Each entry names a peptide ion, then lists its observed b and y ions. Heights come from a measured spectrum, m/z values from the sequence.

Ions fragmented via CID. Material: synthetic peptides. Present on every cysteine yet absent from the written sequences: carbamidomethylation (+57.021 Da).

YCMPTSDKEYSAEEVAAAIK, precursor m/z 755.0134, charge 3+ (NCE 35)
[237.1577, 1%] "y5^2"
[260.1969, 1%] "y2"
[324.1013, 16%] "b2"
[331.2340, 2%] "y3"
[351.2133, 1%] "y7^2"
[402.2711, 6%] "y4"
[451.2531, 2%] "y9^2"
[455.1417, 13%] "b3"
[473.3082, 8%] "y5"
[492.2017, 3%] "b8^2"
[552.1945, 2%] "b4"
[556.7230, 3%] "b9^2"
[572.3766, 12%] "y6"
[576.3008, 3%] "y11^2"
[638.2546, 8%] "b10^2"
[653.2422, 2%] "b5"
[701.4192, 15%] "y7"
[704.8696, 4%] "y13^2"
[717.2892, 4%] "b12^2"
[740.2742, 3%] "b6"
[762.3831, 2%] "y14^2"
[805.8990, 1%] "y15^2"
[830.4618, 8%] "y8"
[855.3011, 3%] "b7"
[856.4229, 3%] "y16^2"
[901.4989, 8%] "y9"
[904.9493, 100%] "y17^2"
[931.3846, 7%] "b16^2"
[966.9031, 6%] "b17^2"
[983.3961, 2%] "b8"
[988.5309, 14%] "y10"
[1002.4217, 6%] "b18^2"
[1050.4849, 4%] "y19^2"
[1058.9637, 3%] "b19^2"
[1112.4387, 3%] "b9"
[1151.5942, 2%] "y11"
[1280.6368, 1%] "y12"
[1408.7318, 1%] "y13"
[1433.5712, 1%] "b12"
[1523.7588, 1%] "y14"

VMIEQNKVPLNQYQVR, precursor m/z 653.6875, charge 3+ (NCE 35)
[231.1162, 6%] "b2"
[274.1874, 2%] "y2"
[283.1583, 1%] "y4^2"
[344.2002, 3%] "b3"
[347.1876, 1%] "y5^2"
[402.2459, 3%] "y3"
[404.2090, 5%] "y6^2"
[422.2233, 5%] "b7^2"
[460.7511, 1%] "y7^2"
[471.7575, 9%] "b8^2"
[473.2428, 5%] "b4"
[509.2774, 100%] "y8^2"
[520.2839, 3%] "b9^2"
[558.8116, 4%] "y9^2"
[565.3093, 12%] "y4"
[576.8259, 40%] "b10^2"
[601.3014, 3%] "b5"
[622.8591, 8%] "y10^2"
[633.8474, 3%] "b11^2"
[679.8806, 17%] "y11^2"
[693.3679, 6%] "y5"
[697.8766, 8%] "b12^2"
[715.3444, 2%] "b6"
[743.9099, 27%] "y12^2"
[779.4083, 3%] "b13^2"
[807.4108, 14%] "y6"
[808.4312, 46%] "y13^2"
[843.4376, 13%] "b14^2"
[843.4393, 13%] "b7"
[864.9732, 76%] "y14^2"
[892.9718, 1%] "b15^2"
[920.4948, 2%] "y7"
[930.4935, 3%] "y15^2"
[942.5077, 39%] "b8"
[1017.5476, 30%] "y8"
[1039.5604, 1%] "b9"
[1116.6160, 1%] "y9"
[1152.6445, 3%] "b10"
[1266.6875, 1%] "b11"
[1557.8093, 1%] "b13"

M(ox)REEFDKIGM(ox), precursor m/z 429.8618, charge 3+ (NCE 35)
[166.0532, 13%] "y1"
[217.0968, 2%] "b3^2"
[223.0747, 13%] "y2"
[281.6181, 26%] "b4^2"
[290.1440, 6%] "y5^2"
[304.1438, 4%] "b2"
[336.1588, 16%] "y3"
[355.1523, 31%] "b5^2"
[363.6782, 46%] "y6^2"
[412.6658, 30%] "b6^2"
[433.1864, 1%] "b3"
[464.2537, 27%] "y4"
[476.7133, 8%] "b7^2"
[533.2553, 12%] "b8^2"
[562.2290, 89%] "b4"
[570.7713, 8%] "y9^2"
[579.2807, 100%] "y5"
[709.2974, 7%] "b5"
[726.3491, 17%] "y6"
[824.3243, 5%] "b6"
[855.3917, 1%] "y7"
[952.4193, 1%] "b7"

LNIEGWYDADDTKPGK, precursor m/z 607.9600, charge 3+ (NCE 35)
[204.1343, 1%] "y2"
[215.1446, 1%] "y4^2"
[228.1343, 11%] "b2"
[265.6685, 1%] "y5^2"
[301.1870, 3%] "y3"
[323.1819, 1%] "y6^2"
[341.2183, 3%] "b3"
[380.6954, 1%] "y7^2"
[416.2140, 2%] "y8^2"
[429.2820, 1%] "y4"
[470.2609, 3%] "b4"
[473.7274, 2%] "y9^2"
[527.2824, 1%] "b5"
[530.3297, 2%] "y5"
[555.2591, 9%] "y10^2"
[645.3566, 2%] "y6"
[648.2988, 6%] "y11^2"
[676.8095, 38%] "y12^2"
[713.3617, 2%] "b6"
[741.3308, 54%] "y13^2"
[760.3835, 2%] "y7"
[761.3464, 1%] "b13^2"
[797.8728, 100%] "y14^2"
[809.8728, 1%] "b14^2"
[831.4207, 1%] "y8"
[838.3835, 1%] "b15^2"
[854.8943, 21%] "y15^2"
[876.4250, 1%] "b7"
[946.4476, 1%] "y9"
[991.4520, 1%] "b8"
[1062.4891, 1%] "b9"
[1109.5110, 1%] "y10"
[1177.5160, 1%] "b10"
[1292.5430, 1%] "b11"
[1295.5902, 1%] "y11"
[1352.6117, 1%] "y12"
[1393.5907, 1%] "b12"
[1481.6543, 1%] "y13"

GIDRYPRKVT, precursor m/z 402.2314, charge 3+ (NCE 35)
[120.0655, 4%] "y1"
[171.1128, 12%] "b2"
[174.1181, 1%] "y3^2"
[219.1339, 1%] "y2"
[221.6241, 1%] "b4^2"
[303.1557, 1%] "b5^2"
[347.2289, 1%] "y3"
[429.7327, 9%] "b7^2"
[442.2408, 3%] "b4"
[460.2773, 100%] "y7^2"
[493.7802, 37%] "b8^2"
[503.3300, 2%] "y4"
[517.7907, 25%] "y8^2"
[543.3143, 54%] "b9^2"
[574.3328, 1%] "y9^2"
[600.3828, 2%] "y5"
[605.3042, 2%] "b5"
[702.3569, 1%] "b6"
[763.4461, 1%] "y6"
[858.4581, 1%] "b7"
[919.5472, 1%] "y7"

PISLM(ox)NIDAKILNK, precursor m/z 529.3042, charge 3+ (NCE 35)
[211.1441, 9%] "b2"
[244.1656, 1%] "y4^2"
[261.1557, 2%] "y2"
[298.1761, 2%] "b3"
[308.2130, 1%] "y5^2"
[343.7316, 14%] "y6^2"
[374.2398, 3%] "y3"
[401.2451, 2%] "y7^2"
[411.2602, 2%] "b4"
[457.7871, 2%] "y8^2"
[487.3239, 6%] "y4"
[514.8086, 2%] "y9^2"
[558.2956, 4%] "b5"
[588.3263, 6%] "y10^2"
[606.8365, 1%] "b11^2"
[615.4188, 3%] "y5"
[644.8683, 6%] "y11^2"
[663.3785, 1%] "b12^2"
[672.3385, 7%] "b6"
[686.4559, 4%] "y6"
[688.3843, 100%] "y12^2"
[720.4000, 2%] "b13^2"
[744.9263, 19%] "y13^2"
[785.4226, 2%] "b7"
[801.4828, 11%] "y7"
[900.4495, 7%] "b8"
[914.5670, 1%] "y8"
[971.4866, 1%] "b9"
[1028.6099, 1%] "y9"
[1099.5817, 1%] "b10"
[1175.6453, 1%] "y10"
[1212.6656, 1%] "b11"
[1288.7294, 1%] "y11"
[1325.7498, 1%] "b12"

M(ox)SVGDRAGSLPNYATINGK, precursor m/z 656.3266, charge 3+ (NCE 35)
[204.1343, 1%] "y2"
[216.1343, 1%] "y4^2"
[235.0747, 8%] "b2"
[302.1767, 1%] "y6^2"
[318.1772, 3%] "y3"
[334.1431, 9%] "b3"
[367.1685, 1%] "b7^2"
[391.1646, 1%] "b4"
[431.2613, 6%] "y4"
[439.1953, 6%] "b9^2"
[440.7298, 3%] "y8^2"
[489.2562, 100%] "y9^2"
[495.7373, 23%] "b10^2"
[506.1915, 1%] "b5"
[532.3090, 18%] "y5"
[544.2637, 6%] "b11^2"
[545.7982, 10%] "y10^2"
[589.3142, 2%] "y11^2"
[601.2852, 11%] "b12^2"
[603.3461, 25%] "y6"
[617.8250, 3%] "y12^2"
[682.8168, 14%] "b13^2"
[718.3354, 7%] "b14^2"
[731.3940, 3%] "y14^2"
[733.3298, 3%] "b7"
[766.4094, 13%] "y7"
[768.8592, 7%] "b15^2"
[788.9075, 7%] "y15^2"
[790.3512, 3%] "b8"
[817.4183, 61%] "y16^2"
[825.4012, 4%] "b16^2"
[866.9525, 23%] "y17^2"
[877.3832, 8%] "b9"
[880.4523, 8%] "y8"
[882.4227, 7%] "b17^2"
[910.4685, 9%] "y18^2"
[910.9334, 9%] "b18^2"
[977.5051, 54%] "y9"
[990.4673, 51%] "b10"
[1087.5200, 1%] "b11"
[1090.5891, 1%] "y10"
[1177.6212, 1%] "y11"
[1201.5630, 1%] "b12"
[1234.6426, 1%] "y12"

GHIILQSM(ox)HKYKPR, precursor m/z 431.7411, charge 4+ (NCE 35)
[134.0938, 1%] "y3^3"
[175.1190, 2%] "y1"
[188.4482, 1%] "y4^3"
[195.0876, 32%] "b2"
[211.1315, 1%] "b4^2"
[231.1465, 3%] "y5^3"
[267.6736, 6%] "b5^2"
[272.1717, 9%] "y2"
[276.8328, 2%] "y6^3"
[282.1686, 3%] "y4^2"
[308.1717, 27%] "b3"
[325.8446, 2%] "y7^3"
[331.7029, 5%] "b6^2"
[345.1798, 1%] "b9^3"
[346.2161, 7%] "y5^2"
[354.8553, 9%] "y8^3"
[375.2189, 3%] "b7^2"
[397.5415, 5%] "y9^3"
[400.2667, 4%] "y3"
[414.7456, 19%] "y6^2"
[421.2558, 42%] "b4"
[435.2362, 2%] "y10^3"
[442.2325, 1%] "b11^3"
[448.7366, 1%] "b8^2"
[472.9308, 29%] "y11^3"
[484.9308, 2%] "b12^3"
[488.2633, 15%] "y7^2"
[510.6255, 88%] "y12^3"
[517.2660, 2%] "b9^2"
[517.2818, 2%] "b13^3"
[531.7793, 100%] "y8^2"
[534.3398, 27%] "b5"
[556.3118, 4%] "y13^3"
[563.3300, 13%] "y4"
[581.3135, 3%] "b10^2"
[595.8086, 37%] "y9^2"
[652.3506, 39%] "y10^2"
[662.3984, 3%] "b6"
[691.4250, 2%] "y5"
[708.8926, 3%] "y11^2"
[726.8926, 1%] "b12^2"
[749.4304, 1%] "b7"
[765.4347, 1%] "y12^2"
[775.4190, 1%] "b13^2"
[828.4839, 1%] "y6"
[833.9641, 1%] "y13^2"
[896.4658, 1%] "b8"
[975.5193, 1%] "y7"
[1033.5248, 1%] "b9"

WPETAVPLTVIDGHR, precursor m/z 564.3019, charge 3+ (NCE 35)
[175.1190, 3%] "y1"
[185.1033, 3%] "y3^2"
[284.1393, 8%] "b2"
[299.1588, 8%] "y5^2"
[312.1779, 5%] "y2"
[348.6930, 9%] "y6^2"
[369.1993, 27%] "y3"
[399.2169, 16%] "y7^2"
[413.1819, 4%] "b3"
[484.2263, 42%] "y4"
[504.2853, 73%] "y9^2"
[514.2296, 3%] "b4"
[553.8195, 71%] "y10^2"
[585.2667, 1%] "b5"
[589.3380, 49%] "y11^2"
[597.3104, 54%] "y5"
[639.8619, 74%] "y12^2"
[684.3351, 26%] "b6"
[696.3787, 24%] "y6"
[704.3832, 44%] "y13^2"
[752.9095, 100%] "y14^2"
[758.8934, 6%] "b14^2"
[781.3879, 3%] "b7"
[797.4265, 19%] "y7"
[894.4720, 10%] "b8"
[910.5105, 3%] "y8"
[995.5197, 10%] "b9"
[1007.5632, 24%] "y9"
[1094.5880, 9%] "b10"
[1106.6317, 1%] "y10"
[1177.6688, 1%] "y11"
[1207.6721, 1%] "b11"
[1278.7164, 1%] "y12"
[1322.6991, 1%] "b12"